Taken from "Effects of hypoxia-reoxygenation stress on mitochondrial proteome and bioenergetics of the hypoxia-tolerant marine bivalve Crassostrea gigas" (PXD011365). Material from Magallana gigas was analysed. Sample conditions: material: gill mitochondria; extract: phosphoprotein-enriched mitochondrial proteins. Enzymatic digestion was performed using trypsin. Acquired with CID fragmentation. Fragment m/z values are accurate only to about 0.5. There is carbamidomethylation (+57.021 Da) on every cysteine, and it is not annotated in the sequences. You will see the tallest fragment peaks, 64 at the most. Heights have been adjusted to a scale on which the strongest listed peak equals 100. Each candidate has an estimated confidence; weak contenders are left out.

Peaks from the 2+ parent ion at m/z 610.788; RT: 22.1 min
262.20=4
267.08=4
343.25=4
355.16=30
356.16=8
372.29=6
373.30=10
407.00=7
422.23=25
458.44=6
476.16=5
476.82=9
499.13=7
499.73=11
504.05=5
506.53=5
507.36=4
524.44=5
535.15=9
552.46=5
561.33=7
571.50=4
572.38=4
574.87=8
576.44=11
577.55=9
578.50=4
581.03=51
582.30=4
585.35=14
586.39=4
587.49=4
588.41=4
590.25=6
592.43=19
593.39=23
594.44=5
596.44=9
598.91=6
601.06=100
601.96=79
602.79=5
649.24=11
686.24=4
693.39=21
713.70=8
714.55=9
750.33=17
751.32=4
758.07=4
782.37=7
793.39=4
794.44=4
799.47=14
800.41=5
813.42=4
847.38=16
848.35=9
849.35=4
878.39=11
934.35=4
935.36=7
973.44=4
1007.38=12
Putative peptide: VNEQTNICSR
Est. probability: 0.99
Explained intensity: 18%
Bonds covered: 7 of 9
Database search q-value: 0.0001
Organism: Magallana gigas
Precursor neutral mass: 1219.561 Da
Interpreted peaks: [(262.20, "y2"), (343.25, "b3"), (422.23, "y3"), (535.15, "y4"), (572.38, "b5"), (649.24, "y5"), (686.24, "b6"), (750.33, "y6"), (751.32, "y6+i"), (782.37, "b7-17"), (799.47, "b7"), (800.41, "b7+i"), (878.39, "y7"), (1007.38, "y8")]